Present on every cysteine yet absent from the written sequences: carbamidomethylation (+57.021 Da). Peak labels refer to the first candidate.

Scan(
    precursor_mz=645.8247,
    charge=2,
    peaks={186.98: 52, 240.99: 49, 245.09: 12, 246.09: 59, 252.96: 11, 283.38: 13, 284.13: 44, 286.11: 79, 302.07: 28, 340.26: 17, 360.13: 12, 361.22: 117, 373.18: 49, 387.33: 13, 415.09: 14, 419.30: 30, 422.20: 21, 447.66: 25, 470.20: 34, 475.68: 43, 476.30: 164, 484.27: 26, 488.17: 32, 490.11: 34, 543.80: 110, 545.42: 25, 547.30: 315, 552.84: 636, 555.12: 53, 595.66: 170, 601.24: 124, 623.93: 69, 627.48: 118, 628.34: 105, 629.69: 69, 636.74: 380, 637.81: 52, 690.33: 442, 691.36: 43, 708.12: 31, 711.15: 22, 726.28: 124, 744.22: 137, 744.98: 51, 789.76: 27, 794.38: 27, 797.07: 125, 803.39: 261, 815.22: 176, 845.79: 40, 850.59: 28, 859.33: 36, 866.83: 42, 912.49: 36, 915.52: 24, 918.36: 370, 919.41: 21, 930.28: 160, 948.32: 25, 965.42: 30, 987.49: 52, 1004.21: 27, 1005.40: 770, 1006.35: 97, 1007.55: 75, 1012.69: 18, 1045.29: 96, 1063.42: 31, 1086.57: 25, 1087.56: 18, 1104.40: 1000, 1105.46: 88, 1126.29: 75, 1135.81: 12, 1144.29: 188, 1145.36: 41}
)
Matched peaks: 246.09 y2+ +VK, 361.22 y3+ +D, 476.30 y4+ +D, 547.30 y5+ +A, 690.33 y6+ +E(me), 803.39 y7+ +L, 918.36 y8+ +D, 1005.40 y9+ +S, 1104.40 y10+ +V, 552.84 y10++, 186.98 b2+ +SV, 286.11 b3+ +V, 373.18 b4+ +S, 488.17 b5+ +D, 601.24 b6+ +L, 744.22 b7+ +E(me), 815.22 b8+ +A, 930.28 b9+ +D, 1045.29 b10+ +D, 1144.29 b11+ +V, 987.49 y9-H2O+, 1086.57 y10-H2O+, 543.80 y10-H2O++, 470.20 b5-H2O+, 726.28 b7-H2O+, 912.49 b9-H2O+, 636.74 parent-H2O++, 691.36 y6+ 13C, 919.41 y8+ 13C, 1006.35 y9+ 13C, 1105.46 y10+ 13C, 1145.36 b11+ 13C
Shortlist: {"SVVSDLE(me)ADDVK": "90%"}
Mods: methylation on E7; Chemical formula: C54H91N13O23; Bond coverage: 10 of 11; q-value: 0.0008; Protein match: DNA topoisomerase 2-alpha (TOP2A, P11388); Stretches of unproven order: S1-V2

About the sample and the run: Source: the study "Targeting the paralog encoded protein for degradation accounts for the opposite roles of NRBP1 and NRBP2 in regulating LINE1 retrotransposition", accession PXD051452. Derived from Homo sapiens. Experimental condition: strain: MCF-7; material: cells; extract: immunoprecipitate, in-gel trypsin digest. The digesting enzyme was trypsin. Expect fragment mass errors of up to 0.5 m/z.